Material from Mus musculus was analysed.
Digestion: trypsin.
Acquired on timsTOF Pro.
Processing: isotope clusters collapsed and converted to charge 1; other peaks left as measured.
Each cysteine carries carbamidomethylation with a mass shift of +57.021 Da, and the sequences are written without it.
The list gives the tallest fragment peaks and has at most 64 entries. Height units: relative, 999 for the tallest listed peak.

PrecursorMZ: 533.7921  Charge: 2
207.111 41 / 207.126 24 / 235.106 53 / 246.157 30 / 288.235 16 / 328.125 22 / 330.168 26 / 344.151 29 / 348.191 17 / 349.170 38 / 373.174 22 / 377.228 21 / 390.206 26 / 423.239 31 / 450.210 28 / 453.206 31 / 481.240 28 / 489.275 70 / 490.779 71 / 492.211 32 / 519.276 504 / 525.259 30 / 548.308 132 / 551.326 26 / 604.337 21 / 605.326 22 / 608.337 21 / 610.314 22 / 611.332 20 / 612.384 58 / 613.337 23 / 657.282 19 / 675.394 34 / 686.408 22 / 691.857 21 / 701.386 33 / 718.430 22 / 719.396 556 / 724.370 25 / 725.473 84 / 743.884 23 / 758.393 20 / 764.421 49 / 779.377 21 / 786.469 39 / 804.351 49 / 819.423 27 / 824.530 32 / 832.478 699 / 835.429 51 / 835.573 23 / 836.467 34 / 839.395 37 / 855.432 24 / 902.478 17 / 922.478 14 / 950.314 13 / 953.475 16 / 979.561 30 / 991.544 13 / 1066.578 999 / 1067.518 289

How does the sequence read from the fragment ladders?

Precursor at m/z 533.7921 and 2+, hence neutral mass 1065.570 Da.

y series read C-terminus first; origin at water plus a proton (19.018):
y(n) 349.170: +330.152 = unidentified residues
y(n) 519.276: +170.106 = a gap that fits A + V, or G + L/I (order open)
y(n) 719.396: +200.120 = a gap that fits L/I + S, or T + V (order open)
y(n) 832.478: +113.082 = L/I
y(n) 979.561: +147.083 = F
MH+ minus the last y ion: 87.02 = S

b-ion ladder, read starting at the N-terminus, from a single proton (1.007):
b2 235.106: +234.099 = a gap that fits A + Y, or F + S, or H + P (order open)
b3 348.191: +113.085 = L/I
b(n) 548.308: +200.117 = a gap that fits L/I + S, or T + V (order open)
b(n) 605.326: +57.018 = G

Across the two ladders, b 605.326 to the complement of y 349.170: 113.09 = L/I

So far the sequence reads SFL[200.117 Da]GL[330.152 Da], with masses in place of the unread parts. Read L as L or I.

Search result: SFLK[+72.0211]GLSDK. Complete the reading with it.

200.117 = K[+72.0211] (calculated 200.116)
330.152 = SDK (calculated 330.154)
The peptide's calculated mass is 1065.571 Da.

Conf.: highly likely, 90%
Identified fragments: y3 +SDK at 349.170; y5 +GL at 519.276; y6 +K[+72.0211] at 719.396; y7 +L at 832.478; y8 +F at 979.561; b2 +SF at 235.106; b3 +L at 348.191; b4 +K[+72.0211] at 548.308; b5 +G at 605.326; b6-NH3 at 701.386; a2 at 207.111; parent at 1066.578; GLSD internal at 373.174